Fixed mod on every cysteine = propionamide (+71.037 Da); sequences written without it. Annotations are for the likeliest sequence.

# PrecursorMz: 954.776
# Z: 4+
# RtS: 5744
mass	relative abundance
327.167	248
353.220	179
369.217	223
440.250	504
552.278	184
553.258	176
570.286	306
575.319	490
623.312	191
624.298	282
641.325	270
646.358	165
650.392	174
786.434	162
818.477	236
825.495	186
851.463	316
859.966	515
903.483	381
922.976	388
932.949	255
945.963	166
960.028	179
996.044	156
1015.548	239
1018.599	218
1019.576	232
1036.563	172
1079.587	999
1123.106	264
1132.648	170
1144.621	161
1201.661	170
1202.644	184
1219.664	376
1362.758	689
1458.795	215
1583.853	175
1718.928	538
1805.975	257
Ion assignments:
SPAA internal 327.167
PAAL internal 353.220
PTGL internal 369.217
PTGLA internal 440.250
b6-H2O 552.278
b6-NH3 553.258
b6 570.286
y5 575.319
b7-H2O 623.312
b7-NH3 624.298
b7 641.325
y6 646.358
b9 851.463
y17++ 859.966
y18++ 903.483
y19++ 960.028
y10 1015.548
y22++ 1079.587
y23++ 1123.106
b12 1132.648
b13-H2O 1201.661
b13-NH3 1202.644
b13 1219.664
y13 1362.758
b16 1458.795
y17 1718.928
y18 1805.975
Peptide candidates:
1) NSPTGLAPLPALSPAALSPAALSPASTPHLANLAAPSFPK - 0.90
Mods: none
Molecular formula: C174H279N45O51
Protein's organism: Homo sapiens
Measured neutral mass: 3815.075 Da
Residues the ladder does not order: N1-L6, P8-L9, P10-L12, P14-A16, P19-A21, P24-T27, P28-L30, A31-A34, P36-K40

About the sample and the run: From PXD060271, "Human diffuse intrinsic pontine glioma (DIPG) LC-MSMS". Taxonomy: Homo sapiens. Digestion: trypsin. MS2 spectra: HCD, acquired on Q Exactive HF.